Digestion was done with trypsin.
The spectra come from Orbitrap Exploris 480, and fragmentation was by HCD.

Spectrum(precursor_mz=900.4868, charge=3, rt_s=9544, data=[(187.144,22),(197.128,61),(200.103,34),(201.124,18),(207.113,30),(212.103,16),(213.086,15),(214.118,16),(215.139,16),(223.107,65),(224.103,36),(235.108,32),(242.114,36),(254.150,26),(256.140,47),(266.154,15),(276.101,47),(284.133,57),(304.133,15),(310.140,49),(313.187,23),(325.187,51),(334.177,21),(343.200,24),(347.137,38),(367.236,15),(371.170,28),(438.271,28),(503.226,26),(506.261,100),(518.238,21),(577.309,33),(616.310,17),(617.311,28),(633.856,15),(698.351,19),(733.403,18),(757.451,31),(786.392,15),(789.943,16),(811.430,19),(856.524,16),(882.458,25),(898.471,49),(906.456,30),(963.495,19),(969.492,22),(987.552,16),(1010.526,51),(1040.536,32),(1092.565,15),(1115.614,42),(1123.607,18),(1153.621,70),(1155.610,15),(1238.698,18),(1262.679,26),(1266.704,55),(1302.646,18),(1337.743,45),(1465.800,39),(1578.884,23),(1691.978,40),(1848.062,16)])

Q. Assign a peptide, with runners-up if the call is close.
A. ALASIPSRDELIAQLLGVM[+15.9949]QAPVSGF
Est. probability: 98%

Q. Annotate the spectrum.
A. 223.11: y2; 310.14: y3; 506.26: y5; 343.20: b4; 1040.54: b10; 1153.62: b11; 1266.70: b12; 633.86: b12 2+; 1337.74: b13; 1465.80: b14; 733.40: b14 2+; 1578.88: b15; 789.94: b15 2+; 1691.98: b16; 1848.06: b18; 325.19: b4-H2O; 438.27: b5-H2O; 304.13: internal-GVM[+15.9949]; 313.19: internal-IAQ; 347.14: internal-M[+15.9949]QA; 698.35: internal-PSRDEL